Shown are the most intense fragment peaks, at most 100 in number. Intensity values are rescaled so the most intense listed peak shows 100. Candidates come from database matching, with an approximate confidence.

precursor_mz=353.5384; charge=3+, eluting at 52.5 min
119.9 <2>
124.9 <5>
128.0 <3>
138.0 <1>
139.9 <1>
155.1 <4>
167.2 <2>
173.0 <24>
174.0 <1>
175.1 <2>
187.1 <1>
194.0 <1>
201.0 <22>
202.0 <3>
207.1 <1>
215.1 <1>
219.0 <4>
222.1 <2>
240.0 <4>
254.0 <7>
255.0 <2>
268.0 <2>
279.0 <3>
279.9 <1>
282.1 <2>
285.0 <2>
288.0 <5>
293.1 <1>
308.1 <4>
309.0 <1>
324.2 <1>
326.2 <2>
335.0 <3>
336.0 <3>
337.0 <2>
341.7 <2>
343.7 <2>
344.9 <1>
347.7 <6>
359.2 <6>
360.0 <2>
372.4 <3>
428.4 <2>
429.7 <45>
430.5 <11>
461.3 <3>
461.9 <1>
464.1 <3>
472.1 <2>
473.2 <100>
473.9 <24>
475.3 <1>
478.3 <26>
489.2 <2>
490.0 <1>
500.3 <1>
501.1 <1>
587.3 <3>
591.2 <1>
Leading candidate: LSDRLDAIR - confident
Modifications: none
Calculated mass: 1057.5880 Da
Explained intensity: 54%
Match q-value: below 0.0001
Protein: Uncharacterized protein YibL (yibL, P0ADL0)
Residues: 12-20
Taxon: Escherichia coli
Observed mass: 1057.593 Da
Residues the ladder does not order: D3-R4, L5-D6, A7-I8
Labelled peaks:
a2	173.0
y1	175.1
b2	201.0
y3	359.2
y3 M+1	360.0
y7^2+	429.7
y8^2+	473.2
y5	587.3

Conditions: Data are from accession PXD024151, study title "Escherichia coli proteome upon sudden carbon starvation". Organism: Escherichia coli. Sample conditions: material: cells. Proteolysis: trypsin. Note that the data were acquired on LTQ Orbitrap Elite with CID fragmentation. Fragment masses are of low resolution, good to about 0.5 m/z.